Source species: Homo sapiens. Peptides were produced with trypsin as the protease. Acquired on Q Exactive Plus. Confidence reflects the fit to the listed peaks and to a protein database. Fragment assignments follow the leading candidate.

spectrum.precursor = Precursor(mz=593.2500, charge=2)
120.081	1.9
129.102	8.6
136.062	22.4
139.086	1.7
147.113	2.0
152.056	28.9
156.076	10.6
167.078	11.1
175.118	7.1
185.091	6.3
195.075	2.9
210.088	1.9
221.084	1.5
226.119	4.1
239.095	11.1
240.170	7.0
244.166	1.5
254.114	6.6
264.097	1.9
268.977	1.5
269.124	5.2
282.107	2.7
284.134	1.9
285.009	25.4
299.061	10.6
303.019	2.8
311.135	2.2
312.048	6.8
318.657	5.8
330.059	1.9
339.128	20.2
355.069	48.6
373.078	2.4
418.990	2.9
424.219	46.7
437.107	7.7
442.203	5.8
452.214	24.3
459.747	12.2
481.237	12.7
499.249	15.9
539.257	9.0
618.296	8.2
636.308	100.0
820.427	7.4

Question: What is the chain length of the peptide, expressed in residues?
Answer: A total of 12 residues.

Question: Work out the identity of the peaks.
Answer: y1 156.076; b3-H3PO4 282.107; y3 284.134; y7²⁺ 318.657; b4-H3PO4 339.128; b4 437.107; y5 442.203; b5-H3PO4 452.214; int(PPSAGA) 481.237; y6 539.257; y7-H2O 618.296; y7 636.308

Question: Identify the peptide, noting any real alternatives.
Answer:
- DS(+79.97)PGIPPSAGAH: 99%

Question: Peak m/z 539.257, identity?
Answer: That peak, m/z 539.257, is y6: the last 6 residues (PSAGAH), charge 1+.

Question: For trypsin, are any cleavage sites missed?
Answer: Missed sites: 0.

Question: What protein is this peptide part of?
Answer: Ribosomal protein S6 kinase alpha-1 (RPS6KA1, Q15418), residues 362 to 373.

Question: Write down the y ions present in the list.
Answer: y1, y3, y5, y6 and y7.